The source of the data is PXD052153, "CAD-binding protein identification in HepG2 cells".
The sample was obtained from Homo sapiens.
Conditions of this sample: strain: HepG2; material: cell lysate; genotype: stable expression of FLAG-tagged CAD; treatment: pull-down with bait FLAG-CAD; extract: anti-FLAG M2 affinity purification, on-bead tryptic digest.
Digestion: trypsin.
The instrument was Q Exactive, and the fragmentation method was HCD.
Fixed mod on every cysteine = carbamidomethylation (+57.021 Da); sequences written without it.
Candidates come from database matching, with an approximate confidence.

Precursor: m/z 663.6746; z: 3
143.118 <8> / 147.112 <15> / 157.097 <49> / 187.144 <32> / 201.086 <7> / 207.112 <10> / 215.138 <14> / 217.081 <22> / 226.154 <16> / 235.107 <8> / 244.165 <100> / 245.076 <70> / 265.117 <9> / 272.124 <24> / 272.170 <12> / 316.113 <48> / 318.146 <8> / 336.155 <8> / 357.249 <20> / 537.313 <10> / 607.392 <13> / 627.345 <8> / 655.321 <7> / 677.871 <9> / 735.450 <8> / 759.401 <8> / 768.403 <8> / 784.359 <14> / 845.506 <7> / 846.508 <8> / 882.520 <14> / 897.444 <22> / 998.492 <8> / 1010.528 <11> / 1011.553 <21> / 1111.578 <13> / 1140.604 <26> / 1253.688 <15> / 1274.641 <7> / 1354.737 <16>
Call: GVDEAYTLEEFQHLLPK
Match probability: 0.99
Elemental formula: C91H137N21O29
Monoisotopic mass: 1987.9891 Da
Precursor error: +6.5 ppm
Intensity explained: 81%
Backbone bonds with an ion: 13 of 16
Protein match: Xaa-Pro aminopeptidase 3 (XPNPEP3, Q9NQH7)
Position in protein: 178-194
Protein's organism: Homo sapiens
Observed mass: 1988.002 Da
Specificity: one end was not made by the enzyme
Order not fixed by the main ion series: G1-V2, E4-A5, H13-L14
Assignments:
143.118 <8> <?> / 147.112 <15> <y1> / 157.097 <49> <b2> / 187.144 <32> <TL-CO internal> / 201.086 <7> <EA internal> / 207.112 <10> <AY-CO internal> / 215.138 <14> <TL internal> / 217.081 <22> <DE-CO internal> / 226.154 <16> <y2-H2O> / 235.107 <8> <AY internal> / 244.165 <100> <y2> / 245.076 <70> <DE internal> / 265.117 <9> <YT internal> / 272.124 <24> <b3> / 272.170 <12> <?> / 316.113 <48> <DEA internal> / 318.146 <8> <AYT-H2O internal> / 336.155 <8> <AYT internal> / 357.249 <20> <y3> / 537.313 <10> <?> / 607.392 <13> <y5> / 627.345 <8> <y10++> / 655.321 <7> <?> / 677.871 <9> <y11++> / 735.450 <8> <y6> / 759.401 <8> <y12++> / 768.403 <8> <?> / 784.359 <14> <?> / 845.506 <7> <?> / 846.508 <8> <?> / 882.520 <14> <y7> / 897.444 <22> <?> / 998.492 <8> <?> / 1010.528 <11> <?> / 1011.553 <21> <y8> / 1111.578 <13> <?> / 1140.604 <26> <y9> / 1253.688 <15> <y10> / 1274.641 <7> <?> / 1354.737 <16> <y11>